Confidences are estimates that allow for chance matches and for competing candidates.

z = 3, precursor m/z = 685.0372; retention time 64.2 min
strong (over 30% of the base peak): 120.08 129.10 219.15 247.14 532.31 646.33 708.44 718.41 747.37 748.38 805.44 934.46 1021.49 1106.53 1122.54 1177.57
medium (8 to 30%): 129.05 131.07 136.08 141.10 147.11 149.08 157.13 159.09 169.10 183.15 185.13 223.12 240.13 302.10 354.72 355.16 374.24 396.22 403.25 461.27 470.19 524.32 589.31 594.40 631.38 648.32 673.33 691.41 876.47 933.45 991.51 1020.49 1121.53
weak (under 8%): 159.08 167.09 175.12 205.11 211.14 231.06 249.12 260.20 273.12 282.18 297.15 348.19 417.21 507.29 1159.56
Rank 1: AIKPIANPAADDASSVASNIK
Assignment confidence: very strong
Molecular formula: C88H149N25O31
Precursor error: +2.3 ppm
Matched intensity: 48%
Backbone bonds with an ion: 15 of 20
Protein match: Alpha-1,4 glucan phosphorylase (AXG93_4145s1050, A0A176WM91)
Position in protein: 76-96
Neutral mass: 2052.090 Da
Annotation: 708.44 b7 | 129.10 y1-H2O | 805.44 y8 | 532.31 y5 | 1177.57 y12 | 718.41 y7 | 1106.53 y11 | 461.27 y4 | 691.41 b7-NH3 | 157.13 a2 | 403.25 b8^2 | 354.72 b7^2 | 631.38 y6 | 470.19 int PAADD | 991.51 y10 | 396.22 int PIAN | 147.11 y1 | 355.16 int PAAD | 374.24 y3 | 594.40 b6 | 302.10 int ADD | 240.13 int PAA | 185.13 b2 | 673.33 y14^2 | 282.18 int PIA | 1159.56 y12-H2O | 260.20 y2 | 273.12 int ASN
Likely interfering peptide: VFTSWTGGGAAASR, 2+, precursor 684.34. Ions: 175.12 y1 | 247.14 b2 | 348.19 b3 | 589.31 y7 | 646.33 y8 | 747.37 y9 | 933.45 y10 | 1020.49 y11 | 1121.53 y12

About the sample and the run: The sample under study is from Marchantia polymorpha. The protease here was trypsin. The instrument in this experiment was Orbitrap Exploris 480; ions were fragmented by HCD.